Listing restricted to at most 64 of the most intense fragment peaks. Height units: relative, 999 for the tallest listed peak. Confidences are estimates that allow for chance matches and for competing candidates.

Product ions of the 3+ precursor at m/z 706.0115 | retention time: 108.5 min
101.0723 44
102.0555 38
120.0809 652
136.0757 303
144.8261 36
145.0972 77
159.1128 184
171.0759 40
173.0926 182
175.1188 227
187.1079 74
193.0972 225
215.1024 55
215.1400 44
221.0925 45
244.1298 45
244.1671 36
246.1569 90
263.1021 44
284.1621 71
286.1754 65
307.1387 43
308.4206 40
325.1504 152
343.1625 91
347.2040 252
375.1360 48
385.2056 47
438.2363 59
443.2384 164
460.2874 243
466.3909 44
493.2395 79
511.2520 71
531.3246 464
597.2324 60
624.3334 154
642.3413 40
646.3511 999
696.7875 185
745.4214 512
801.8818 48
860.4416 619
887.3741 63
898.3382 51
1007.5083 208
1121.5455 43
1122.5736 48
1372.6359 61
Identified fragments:
* 175.1188 = y1
* 246.1569 = y2
* 347.2040 = y3
* 460.2874 = y4
* 531.3246 = y5
* 646.3511 = y6
* 745.4214 = y7
* 860.4416 = y8
* 1007.5083 = y9
* 1121.5455 = y10
* 173.0926 = b2
* 343.1625 = b4-H2O
* 642.3413 = b7-H2O
* 145.0972 = a2
* 159.1128 = int(SV-CO)
* 187.1079 = int(SV)
* 193.0972 = int(GY-CO)
* 215.1024 = int(DV)
* 215.1400 = int(TI)
* 221.0925 = int(GY)
* 244.1298 = int(SVG)
* 263.1021 = int(FD)
* 286.1754 = int(ALT)
* 120.0809 = imm F
* 136.0757 = imm Y
Peptide call: ATSTISVGYDNFDVDALTAR - firm, 99%
Chemical formula: C91H142N24O34
Precursor mass error: +0.3 ppm
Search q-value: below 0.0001
Taxon: Escherichia coli
Observed mass: 2115.013 Da
Residues the ladder does not order: A1-T2, S3-D10

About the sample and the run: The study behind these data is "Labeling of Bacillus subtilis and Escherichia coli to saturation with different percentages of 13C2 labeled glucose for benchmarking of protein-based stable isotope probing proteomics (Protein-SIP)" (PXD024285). The study covers Escherichia coli and Bacillus subtilis subsp. subtilis 6051-HGW. Benchmark for protein-based stable isotope probing: Escherichia coli and Bacillus subtilis pure cultures were grown to saturation labeling with glucose in which 0 to 10% was replaced by single-carbon labeled 13C2 glucose (eight levels, triplicate cultures). Proteomes were measured to test algorithms estimating 13C content of peptides. Enzyme used for proteolysis: trypsin. Instrument: Q Exactive Plus, HCD.